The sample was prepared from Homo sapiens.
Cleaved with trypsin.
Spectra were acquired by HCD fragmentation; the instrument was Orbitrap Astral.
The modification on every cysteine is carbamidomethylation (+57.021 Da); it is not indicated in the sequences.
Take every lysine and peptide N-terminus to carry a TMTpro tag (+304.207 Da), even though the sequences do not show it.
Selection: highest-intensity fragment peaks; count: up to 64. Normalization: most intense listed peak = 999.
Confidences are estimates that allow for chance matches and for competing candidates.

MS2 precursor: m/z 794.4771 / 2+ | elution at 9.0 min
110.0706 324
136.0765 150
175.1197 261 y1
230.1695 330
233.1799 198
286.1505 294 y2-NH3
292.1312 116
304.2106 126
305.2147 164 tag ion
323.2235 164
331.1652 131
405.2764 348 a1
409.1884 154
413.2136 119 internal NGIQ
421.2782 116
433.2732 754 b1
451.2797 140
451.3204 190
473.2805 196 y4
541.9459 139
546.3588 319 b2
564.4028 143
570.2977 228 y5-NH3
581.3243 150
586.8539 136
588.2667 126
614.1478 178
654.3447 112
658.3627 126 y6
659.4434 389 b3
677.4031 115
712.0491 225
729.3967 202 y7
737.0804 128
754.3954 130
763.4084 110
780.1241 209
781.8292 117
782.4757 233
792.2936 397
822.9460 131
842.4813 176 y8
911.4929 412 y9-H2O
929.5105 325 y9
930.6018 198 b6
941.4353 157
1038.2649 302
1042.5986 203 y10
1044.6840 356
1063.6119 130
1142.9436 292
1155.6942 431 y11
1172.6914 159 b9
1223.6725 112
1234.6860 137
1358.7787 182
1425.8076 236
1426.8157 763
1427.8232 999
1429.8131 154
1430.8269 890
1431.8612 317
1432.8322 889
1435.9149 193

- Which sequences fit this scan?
  QLLSLAANGIQR (prob. 0.99)

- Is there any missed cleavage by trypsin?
  Missed sites: 0.

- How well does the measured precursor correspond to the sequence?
  Calculated m/z 794.4787 implies an error of -2.0 ppm.

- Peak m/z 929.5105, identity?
  The peak at m/z 929.5105 comes from y9, that is, the last 9 residues (SLAANGIQR), charge 1+.